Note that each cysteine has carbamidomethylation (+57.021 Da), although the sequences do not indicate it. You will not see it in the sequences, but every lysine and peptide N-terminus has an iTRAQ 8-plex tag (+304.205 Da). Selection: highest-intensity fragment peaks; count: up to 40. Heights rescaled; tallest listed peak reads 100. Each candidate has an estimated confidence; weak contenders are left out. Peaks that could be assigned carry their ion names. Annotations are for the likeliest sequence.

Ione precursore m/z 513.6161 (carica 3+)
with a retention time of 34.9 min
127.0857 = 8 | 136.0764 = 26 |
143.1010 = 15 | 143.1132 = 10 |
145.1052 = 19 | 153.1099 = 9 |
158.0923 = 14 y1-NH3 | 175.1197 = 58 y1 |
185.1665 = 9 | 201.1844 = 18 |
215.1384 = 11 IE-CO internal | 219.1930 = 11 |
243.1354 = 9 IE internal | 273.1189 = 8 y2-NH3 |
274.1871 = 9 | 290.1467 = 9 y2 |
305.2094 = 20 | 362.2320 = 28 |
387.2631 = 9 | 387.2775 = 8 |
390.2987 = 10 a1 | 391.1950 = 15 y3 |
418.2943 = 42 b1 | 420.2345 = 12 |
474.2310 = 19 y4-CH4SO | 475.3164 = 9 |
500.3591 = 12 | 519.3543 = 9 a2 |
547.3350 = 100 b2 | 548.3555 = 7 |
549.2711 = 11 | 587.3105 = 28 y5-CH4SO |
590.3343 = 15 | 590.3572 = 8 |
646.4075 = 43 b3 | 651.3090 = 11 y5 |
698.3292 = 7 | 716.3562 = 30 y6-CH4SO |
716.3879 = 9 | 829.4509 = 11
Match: IEVIEIM[+15.9949]TDR
Reliability: 99%
Modified residues: oxidation on M7
Monoisotopic mass: 1537.8328 Da
Explained intensity: 58%
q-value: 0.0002
Observed mass: 1537.826 Da
Residues the ladder does not order: I4-E5, I6-M7

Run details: Sampled organism(s): Felis catus. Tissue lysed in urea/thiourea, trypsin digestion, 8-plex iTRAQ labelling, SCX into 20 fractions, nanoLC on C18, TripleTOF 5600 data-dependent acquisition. Recorded for this sample: time: 7 days post-infection. The digest was prepared with trypsin. The spectra were recorded on TripleTOF 5600.